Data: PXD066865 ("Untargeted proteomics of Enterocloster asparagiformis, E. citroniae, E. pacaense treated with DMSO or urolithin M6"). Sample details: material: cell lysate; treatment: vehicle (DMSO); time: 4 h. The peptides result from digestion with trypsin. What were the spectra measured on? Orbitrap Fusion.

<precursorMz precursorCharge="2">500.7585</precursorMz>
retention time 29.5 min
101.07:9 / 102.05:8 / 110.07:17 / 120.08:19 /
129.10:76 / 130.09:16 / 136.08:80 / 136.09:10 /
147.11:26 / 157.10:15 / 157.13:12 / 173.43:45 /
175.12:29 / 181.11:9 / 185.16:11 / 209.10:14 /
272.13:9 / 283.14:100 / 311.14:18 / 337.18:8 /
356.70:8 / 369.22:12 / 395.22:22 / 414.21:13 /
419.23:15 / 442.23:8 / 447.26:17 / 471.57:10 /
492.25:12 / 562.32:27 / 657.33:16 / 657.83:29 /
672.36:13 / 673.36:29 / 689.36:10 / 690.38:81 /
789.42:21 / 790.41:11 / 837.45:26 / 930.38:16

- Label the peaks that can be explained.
  147.11 y1 +K, 562.32 y5, 690.38 y6 +Q, 837.45 y7 +F, 419.23 y7++, 311.14 b2 +YF, 129.10 y1-H2O, 130.09 y1-NH3, 672.36 y6-H2O, 673.36 y6-NH3, 337.18 y6-NH3++, 283.14 a2, 492.25 parent-NH3++, 101.07 immonium Q, 120.08 immonium F, 136.08 immonium Y

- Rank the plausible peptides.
  YFQTDAKK
Probability correct: 98%
Other contenders: none in contention

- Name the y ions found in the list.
  y1, y5, y6 and y7.